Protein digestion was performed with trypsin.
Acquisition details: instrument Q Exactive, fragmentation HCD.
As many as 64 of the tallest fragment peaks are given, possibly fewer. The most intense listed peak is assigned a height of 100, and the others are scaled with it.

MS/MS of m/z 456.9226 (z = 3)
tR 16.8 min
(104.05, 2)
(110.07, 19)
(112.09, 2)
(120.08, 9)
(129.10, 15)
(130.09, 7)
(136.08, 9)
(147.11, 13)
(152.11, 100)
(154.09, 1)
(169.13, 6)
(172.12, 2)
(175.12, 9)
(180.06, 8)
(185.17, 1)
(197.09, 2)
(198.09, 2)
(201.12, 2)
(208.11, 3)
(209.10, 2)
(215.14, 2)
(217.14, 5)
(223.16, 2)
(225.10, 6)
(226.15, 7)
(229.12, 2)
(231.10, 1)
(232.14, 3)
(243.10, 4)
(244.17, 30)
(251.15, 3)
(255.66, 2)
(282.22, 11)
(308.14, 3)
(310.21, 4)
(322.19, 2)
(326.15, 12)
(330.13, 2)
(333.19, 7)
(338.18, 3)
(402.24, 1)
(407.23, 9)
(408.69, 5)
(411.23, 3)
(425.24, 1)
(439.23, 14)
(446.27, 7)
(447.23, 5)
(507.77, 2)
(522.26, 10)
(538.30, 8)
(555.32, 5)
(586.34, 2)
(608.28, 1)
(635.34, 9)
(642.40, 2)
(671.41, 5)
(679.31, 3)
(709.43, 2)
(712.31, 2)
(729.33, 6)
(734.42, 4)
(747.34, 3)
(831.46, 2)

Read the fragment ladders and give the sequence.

The precursor has m/z 456.9226 and charge 3+, which gives a neutral mass of 1367.746 Da.

In the y series, reading runs from the C-terminus and begins at water plus a proton (19.018):
y1 147.11: +128.09 = K
y2 244.17: +97.06 = P
y3 407.23: +163.06 = Y
y4 522.26: +115.03 = D
y5 635.34: +113.08 = L/I
y? 831.46: +196.12 = possibly P + V
Subtracting the last y ion from MH+: 537.29 = a stretch of undetermined residues

b ions read from the N-terminal end; the starting point is a proton (1.007):
b? 326.15: +325.14 = a stretch of undetermined residues
b? 439.23: +113.08 = L/I
b? 538.30: +99.07 = V
b? 734.42: +196.12 = possibly P + V

Partial sequence: <gap 325.14>LV<gap 196.12>LDYPK. L is written for L/I.

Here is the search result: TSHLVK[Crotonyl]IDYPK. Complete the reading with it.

Gap 325.14 -> TSH (325.139)
Gap 196.12 -> K[Crotonyl] (196.121)
The peptide's calculated mass is 1367.745 Da.

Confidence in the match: 99%
Labelled peaks: imm. H at 110.07, y1-18 at 129.10, y1-17 at 130.09, imm. Y at 136.08, y1 at 147.11, y2-18 at 226.15, y2 at 244.17, b3-18 at 308.14, b3 at 326.15, SHL internal at 338.18, y3 at 407.23, a4 at 411.23, K[Crotonyl]ID internal at 425.24, b4 at 439.23, y4 at 522.26, b5 at 538.30, y5 at 635.34, b6 at 734.42, y6 at 831.46